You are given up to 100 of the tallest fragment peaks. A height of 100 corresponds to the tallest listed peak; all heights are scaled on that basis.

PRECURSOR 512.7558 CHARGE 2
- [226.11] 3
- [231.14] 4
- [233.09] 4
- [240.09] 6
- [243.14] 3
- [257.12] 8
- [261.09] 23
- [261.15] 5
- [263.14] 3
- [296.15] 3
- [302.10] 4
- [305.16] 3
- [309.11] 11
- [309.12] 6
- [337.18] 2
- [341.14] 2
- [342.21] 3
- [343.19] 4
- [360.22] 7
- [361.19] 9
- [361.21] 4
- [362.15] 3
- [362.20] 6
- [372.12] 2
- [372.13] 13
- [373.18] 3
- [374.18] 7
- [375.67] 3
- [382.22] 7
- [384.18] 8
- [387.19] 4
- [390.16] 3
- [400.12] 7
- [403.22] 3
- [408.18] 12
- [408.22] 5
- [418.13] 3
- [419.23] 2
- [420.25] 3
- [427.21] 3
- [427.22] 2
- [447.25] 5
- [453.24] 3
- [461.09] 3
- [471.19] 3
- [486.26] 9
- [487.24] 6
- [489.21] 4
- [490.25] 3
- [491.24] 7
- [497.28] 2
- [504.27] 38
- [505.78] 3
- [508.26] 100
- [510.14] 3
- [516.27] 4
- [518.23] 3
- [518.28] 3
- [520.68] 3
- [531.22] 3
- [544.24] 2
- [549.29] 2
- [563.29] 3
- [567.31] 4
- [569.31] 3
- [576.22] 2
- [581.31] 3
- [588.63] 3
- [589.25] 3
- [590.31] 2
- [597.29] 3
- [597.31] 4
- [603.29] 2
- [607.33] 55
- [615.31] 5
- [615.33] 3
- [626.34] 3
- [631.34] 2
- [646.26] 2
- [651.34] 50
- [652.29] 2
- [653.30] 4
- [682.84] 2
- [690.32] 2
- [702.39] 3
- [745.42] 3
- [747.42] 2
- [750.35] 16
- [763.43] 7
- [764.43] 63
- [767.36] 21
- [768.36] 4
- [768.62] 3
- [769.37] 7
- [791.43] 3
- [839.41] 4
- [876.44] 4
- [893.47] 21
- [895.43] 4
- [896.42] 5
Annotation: 261.09 (b2), 261.15 (y2), 342.21 (y3-H2O), 343.19 (y3-NH3), 360.22 (y3), 374.18 (b3), 447.25 (y4), 486.26 (y5-H2O), 487.24 (y5-NH3), 504.27 (y5), 651.34 (y6), 764.43 (y7), 876.44 (y8-NH3), 893.47 (y8)
ID: MELFGSVNK (99%)
Modifications: none; Elemental formula: C45H73N11O14S; Calculated mass: 1023.5059 Da; Explained intensity: 32%; Bonds covered: 7 of 8; Measured neutral mass: 1023.497 Da

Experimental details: Proteins were digested with trypsin.